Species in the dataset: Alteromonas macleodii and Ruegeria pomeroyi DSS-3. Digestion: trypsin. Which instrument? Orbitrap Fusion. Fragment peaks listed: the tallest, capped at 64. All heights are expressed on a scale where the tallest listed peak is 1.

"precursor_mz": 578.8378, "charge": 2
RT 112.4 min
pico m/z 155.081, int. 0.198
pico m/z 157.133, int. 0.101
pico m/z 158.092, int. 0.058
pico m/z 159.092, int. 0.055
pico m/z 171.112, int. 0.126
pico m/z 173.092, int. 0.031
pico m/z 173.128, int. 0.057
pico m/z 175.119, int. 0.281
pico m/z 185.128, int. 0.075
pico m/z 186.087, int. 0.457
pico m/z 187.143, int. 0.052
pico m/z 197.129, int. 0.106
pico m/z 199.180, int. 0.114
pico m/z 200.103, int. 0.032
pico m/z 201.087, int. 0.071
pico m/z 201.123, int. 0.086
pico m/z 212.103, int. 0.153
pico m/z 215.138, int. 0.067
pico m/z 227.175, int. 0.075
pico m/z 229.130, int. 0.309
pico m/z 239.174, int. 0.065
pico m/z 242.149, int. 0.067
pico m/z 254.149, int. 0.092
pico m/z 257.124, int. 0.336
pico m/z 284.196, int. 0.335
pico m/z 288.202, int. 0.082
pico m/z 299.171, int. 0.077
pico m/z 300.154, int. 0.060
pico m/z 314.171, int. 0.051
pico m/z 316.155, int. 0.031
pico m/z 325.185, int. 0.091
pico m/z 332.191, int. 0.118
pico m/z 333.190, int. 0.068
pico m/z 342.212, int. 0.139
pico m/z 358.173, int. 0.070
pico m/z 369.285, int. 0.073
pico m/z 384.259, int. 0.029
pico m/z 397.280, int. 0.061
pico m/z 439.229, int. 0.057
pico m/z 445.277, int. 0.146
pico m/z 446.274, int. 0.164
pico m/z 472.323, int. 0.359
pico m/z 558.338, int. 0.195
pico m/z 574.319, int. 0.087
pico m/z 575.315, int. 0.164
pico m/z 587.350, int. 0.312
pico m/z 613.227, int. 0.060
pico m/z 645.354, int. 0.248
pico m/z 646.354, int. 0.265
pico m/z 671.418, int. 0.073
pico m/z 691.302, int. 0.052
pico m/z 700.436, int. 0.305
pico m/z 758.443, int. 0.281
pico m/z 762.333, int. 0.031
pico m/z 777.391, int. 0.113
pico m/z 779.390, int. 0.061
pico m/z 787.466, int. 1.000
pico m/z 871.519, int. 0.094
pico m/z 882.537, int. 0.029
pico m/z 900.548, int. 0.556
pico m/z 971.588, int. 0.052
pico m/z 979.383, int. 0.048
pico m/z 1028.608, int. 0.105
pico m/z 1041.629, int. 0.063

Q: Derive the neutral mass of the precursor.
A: 1155.661 Da. Working: subtract the proton mass 1.00728 from the m/z, then multiply by 2.

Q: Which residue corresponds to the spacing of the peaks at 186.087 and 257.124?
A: The separation is 71.037, consistent with alanine (A) at residue mass 71.037.

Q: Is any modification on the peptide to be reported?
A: Nope.

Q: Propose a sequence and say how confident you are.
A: GAGALSLDALLR (prob. 99%)

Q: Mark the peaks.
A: 175.119 y1 | 288.202 y2 | 472.323 y4 | 587.350 y5 | 700.436 y6 | 787.466 y7 | 900.548 y8 | 971.588 y9 | 1028.608 y10 | 186.087 b3 | 257.124 b4 | 384.259 y3-17 | 882.537 y8-18 | 439.229 b6-18 | 158.092 a3 | 229.130 a4 | 157.133 internal-AL-28 | 173.128 internal-LS-28 | 185.128 internal-AL | 199.180 internal-LL-28 | 200.103 internal-AGA | 201.123 internal-LS | 227.175 internal-LL | 242.149 internal-GAL | 300.154 internal-LDA
Likely co-fragmented peptide: LGLLLAELGQK [z=2] - 171.112 b2 | 284.196 b3 | 332.191 y3 | 397.280 b4 | 445.277 y4 | 574.319 y5 | 645.354 y6 | 758.443 y7 | 871.519 y8 | 1041.629 y10